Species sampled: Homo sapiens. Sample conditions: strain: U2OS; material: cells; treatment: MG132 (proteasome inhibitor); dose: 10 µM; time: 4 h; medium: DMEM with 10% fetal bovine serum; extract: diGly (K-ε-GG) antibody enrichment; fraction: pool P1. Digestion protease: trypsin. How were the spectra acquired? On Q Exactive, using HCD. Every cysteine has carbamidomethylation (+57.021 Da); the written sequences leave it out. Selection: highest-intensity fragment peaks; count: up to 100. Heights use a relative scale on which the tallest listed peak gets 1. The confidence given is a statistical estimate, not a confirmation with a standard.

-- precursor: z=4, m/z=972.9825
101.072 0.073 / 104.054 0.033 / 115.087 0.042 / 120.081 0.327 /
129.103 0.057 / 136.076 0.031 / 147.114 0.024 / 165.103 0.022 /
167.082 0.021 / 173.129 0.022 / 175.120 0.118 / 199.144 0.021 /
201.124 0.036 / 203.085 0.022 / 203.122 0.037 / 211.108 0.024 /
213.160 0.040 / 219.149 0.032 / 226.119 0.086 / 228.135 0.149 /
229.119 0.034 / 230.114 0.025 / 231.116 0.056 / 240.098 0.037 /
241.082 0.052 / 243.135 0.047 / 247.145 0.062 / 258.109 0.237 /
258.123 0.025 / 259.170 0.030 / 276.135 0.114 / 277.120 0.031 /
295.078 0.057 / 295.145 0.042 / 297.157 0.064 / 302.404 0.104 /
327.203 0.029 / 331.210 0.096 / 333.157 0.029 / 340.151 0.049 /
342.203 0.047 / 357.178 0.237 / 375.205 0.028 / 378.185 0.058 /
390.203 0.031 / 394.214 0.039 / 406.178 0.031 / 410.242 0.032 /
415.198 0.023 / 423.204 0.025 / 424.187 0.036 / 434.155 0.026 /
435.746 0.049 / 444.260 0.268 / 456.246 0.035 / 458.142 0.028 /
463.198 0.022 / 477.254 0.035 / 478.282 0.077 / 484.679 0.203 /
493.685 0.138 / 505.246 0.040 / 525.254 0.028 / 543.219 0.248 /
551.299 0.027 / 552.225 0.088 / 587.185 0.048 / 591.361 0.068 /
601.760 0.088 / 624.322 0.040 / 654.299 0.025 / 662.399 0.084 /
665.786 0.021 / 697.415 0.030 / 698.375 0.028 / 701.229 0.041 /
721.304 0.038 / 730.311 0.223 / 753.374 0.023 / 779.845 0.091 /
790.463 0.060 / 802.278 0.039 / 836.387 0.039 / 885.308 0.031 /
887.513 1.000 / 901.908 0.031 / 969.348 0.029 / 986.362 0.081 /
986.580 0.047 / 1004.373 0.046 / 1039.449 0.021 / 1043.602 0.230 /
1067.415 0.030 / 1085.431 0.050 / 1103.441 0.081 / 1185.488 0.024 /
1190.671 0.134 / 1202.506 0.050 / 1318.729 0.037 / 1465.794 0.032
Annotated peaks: 175.120: y1 +R, 331.210: y3 +GV, 478.282: y4 +F, 591.361: y5 +L, 662.399: y6 +A, 790.463: y7 +Q, 887.513: y8 +P, 444.260: y8^2+, 986.580: y9 +V, 1043.602: y10 +G, 1190.671: y11 +F, 1318.729: y12 +Q, 1465.794: y13 +F, 295.078: b2 +M(+15.99)M(+15.99), 458.142: b3 +Y, 587.185: b4 +E, 701.229: b5 +N, 802.278: b6 +T, 1004.373: b8 +TT, 1103.441: b9 +V, 1202.506: b10 +V, 435.746: y8-NH3^2+, 885.308: b7-H2O, 986.362: b8-H2O, 1039.449: b9-CH4SO, 1085.431: b9-H2O, 1185.488: b10-NH3, 173.129: int TV-CO, 199.144: int VV, 201.124: int TV, 203.122: int VM-CO, 211.108: int EV-H2O, 213.160: int VI, 219.149: int FV-CO, 226.119: int PQ, 228.135: int VQ, 229.119: int EV, 230.114: int QE-CO, 231.116: int VM, 240.098: int QE-H2O, 243.135: int IE, 247.145: int FV, 258.109: int QE, 276.135: int FQ, 277.120: int EF, 295.145: int FF, 297.157: int PQA, 327.203: int VVQ, 333.157: int QFG, 342.203: int EVI, 357.178: int VQE, 375.205: int VFQ, 378.185: int FVM, 390.203: int IEF, 394.214: int FFV, 406.178: int EFF-H2O, 410.242: int PQAL, 423.204: int FQF, 424.187: int EFF, 456.246: int VVQE, 477.254: int FVMV, 525.254: int FFVM, 101.072: Q immonium, 104.054: M immonium, 120.081: F immonium, 136.076: Y immonium
Leading candidate: M(+15.99)M(+15.99)YENTTTVVQEVIEFFVMVFQFGVPQALFGVR
Confidence in the match: 99%
Other candidates: none found
PTMs: oxidation on M1 and oxidation on M2; Calculated mass: 3887.8977 Da; Precursor error: +0.8 ppm; Intensity explained: 73%; Backbone bonds with an ion: 20 of 32; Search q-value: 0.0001; Species: Homo sapiens; Precursor neutral mass: 3887.901 Da